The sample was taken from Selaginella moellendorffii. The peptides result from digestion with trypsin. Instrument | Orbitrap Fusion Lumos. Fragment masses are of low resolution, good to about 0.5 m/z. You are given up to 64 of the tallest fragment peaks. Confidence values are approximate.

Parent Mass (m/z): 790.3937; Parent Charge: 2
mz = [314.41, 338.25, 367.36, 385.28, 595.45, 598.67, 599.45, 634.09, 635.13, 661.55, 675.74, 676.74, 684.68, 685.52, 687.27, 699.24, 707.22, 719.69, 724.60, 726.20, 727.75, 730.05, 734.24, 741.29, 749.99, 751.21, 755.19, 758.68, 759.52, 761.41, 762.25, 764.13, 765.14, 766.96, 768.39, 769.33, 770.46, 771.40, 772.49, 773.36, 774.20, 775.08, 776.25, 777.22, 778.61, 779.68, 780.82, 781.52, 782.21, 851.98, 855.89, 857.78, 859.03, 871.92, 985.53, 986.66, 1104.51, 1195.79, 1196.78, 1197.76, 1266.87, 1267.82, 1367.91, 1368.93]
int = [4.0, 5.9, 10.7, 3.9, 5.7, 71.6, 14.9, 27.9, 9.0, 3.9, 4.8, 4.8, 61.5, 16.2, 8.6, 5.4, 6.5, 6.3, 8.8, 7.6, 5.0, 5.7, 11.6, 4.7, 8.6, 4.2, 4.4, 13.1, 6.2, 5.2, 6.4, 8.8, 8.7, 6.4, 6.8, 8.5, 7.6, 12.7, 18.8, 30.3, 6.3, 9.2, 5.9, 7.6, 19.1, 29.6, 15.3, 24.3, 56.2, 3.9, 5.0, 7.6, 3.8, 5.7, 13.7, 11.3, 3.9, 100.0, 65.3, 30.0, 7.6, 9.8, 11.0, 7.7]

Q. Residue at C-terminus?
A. R = arginine.

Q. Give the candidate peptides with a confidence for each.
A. IVTAPIEM[+15.9949]NQEYR, probability 0.99

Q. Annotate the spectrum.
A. b3 314.41, y2 338.25, b4-H2O 367.36, b4 385.28, y9²⁺ 598.67, y10²⁺ 634.09, y11²⁺ 684.68, b7 724.60, y12²⁺ 734.24, precursor-H2O²⁺ 781.52, y7 or b9 985.53, y9 1195.79, y9 iso1 1196.78, y10 1266.87, y11 1367.91, y11 iso1 1368.93

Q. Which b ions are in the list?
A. b3, b4 and b7.

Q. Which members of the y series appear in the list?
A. y2, y9, y10, y11 and y12.